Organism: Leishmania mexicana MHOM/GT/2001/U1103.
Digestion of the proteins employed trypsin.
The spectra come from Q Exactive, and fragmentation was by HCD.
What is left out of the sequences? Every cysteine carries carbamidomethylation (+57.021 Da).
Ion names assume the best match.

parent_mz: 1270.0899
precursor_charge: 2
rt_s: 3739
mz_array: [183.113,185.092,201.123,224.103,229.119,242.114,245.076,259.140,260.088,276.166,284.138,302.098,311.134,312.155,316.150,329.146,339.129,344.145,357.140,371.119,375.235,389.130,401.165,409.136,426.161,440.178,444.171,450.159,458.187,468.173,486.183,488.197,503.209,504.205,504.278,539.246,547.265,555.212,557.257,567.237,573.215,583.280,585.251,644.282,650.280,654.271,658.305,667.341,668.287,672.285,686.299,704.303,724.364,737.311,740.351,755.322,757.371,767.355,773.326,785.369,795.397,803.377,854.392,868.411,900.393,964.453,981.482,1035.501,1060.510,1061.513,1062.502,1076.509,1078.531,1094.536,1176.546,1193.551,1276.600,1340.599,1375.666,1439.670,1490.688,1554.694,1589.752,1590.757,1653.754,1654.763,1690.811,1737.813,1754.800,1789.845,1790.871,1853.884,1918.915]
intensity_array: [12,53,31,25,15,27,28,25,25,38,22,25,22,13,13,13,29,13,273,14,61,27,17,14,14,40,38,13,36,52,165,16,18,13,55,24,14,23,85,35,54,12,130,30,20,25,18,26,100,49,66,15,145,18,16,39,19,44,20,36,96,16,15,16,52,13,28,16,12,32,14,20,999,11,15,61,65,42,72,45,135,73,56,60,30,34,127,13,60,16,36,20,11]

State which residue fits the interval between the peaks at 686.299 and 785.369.
Observed difference: 99.070. Matching residue: valine (V). Residue mass: 99.068.

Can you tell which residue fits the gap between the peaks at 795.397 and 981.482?
The residue matching the gap of 186.085 is tryptophan (W), residue mass 186.079.

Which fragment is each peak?
276.166 y2 | 375.235 y3 | 504.278 y4 | 667.341 y5 | 724.364 y6 | 795.397 y7 | 981.482 y8 | 1078.531 y9 | 1193.551 y10 | 1340.599 y11 | 1439.670 y12 | 1554.694 y13 | 1653.754 y14 | 1754.800 y15 | 1853.884 y16 | 201.123 b2 | 557.257 b6 | 686.299 b7 | 785.369 b8 | 259.140 y2-NH3 | 964.453 y8-NH3 | 1060.510 y9-H2O | 1061.513 y9-NH3 | 1176.546 y10-NH3 | 1276.600 y11-CH4SO | 1375.666 y12-CH4SO | 1490.688 y13-CH4SO | 1589.752 y14-CH4SO | 1690.811 y15-CH4SO | 1918.915 y17-CH4SO | 183.113 b2-H2O | 539.246 b6-H2O | 668.287 b7-H2O | 767.355 b8-H2O | 868.411 b9-H2O | 658.305 a7 | 757.371 a8 | 185.092 internal-SP | 224.103 internal-PSG-H2O | 229.119 internal-EV | 242.114 internal-PSG | 245.076 internal-DE | 260.088 internal-SGD | 284.138 internal-PW | 302.098 internal-GDE | 316.150 internal-TVD | 329.146 internal-SPSG | 344.145 internal-DEV | 357.140 internal-PSGD | 389.130 internal-SGDE | 401.165 internal-GDEV | 486.183 internal-PSGDE | 585.251 internal-PSGDEV | 704.303 internal-PWAGYE | 1590.757 y14-CH4SO isotope | 1654.763 y14 isotope

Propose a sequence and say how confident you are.
ISPSGDEVTVDVM[+15.9949]DPWAGYEVTR
Reliability: 99%

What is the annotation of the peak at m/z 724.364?
For m/z 724.364, the assignment is y6: the last 6 residues (GYEVTR), charge 1+.

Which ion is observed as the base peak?
The peak at m/z 1078.531 is y9: the last 9 residues (PWAGYEVTR), charge 1+.

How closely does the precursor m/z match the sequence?
The theoretical value, m/z 1270.0865, yields a relative error of +2.7 ppm.

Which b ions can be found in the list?
b2, b6, b7 and b8.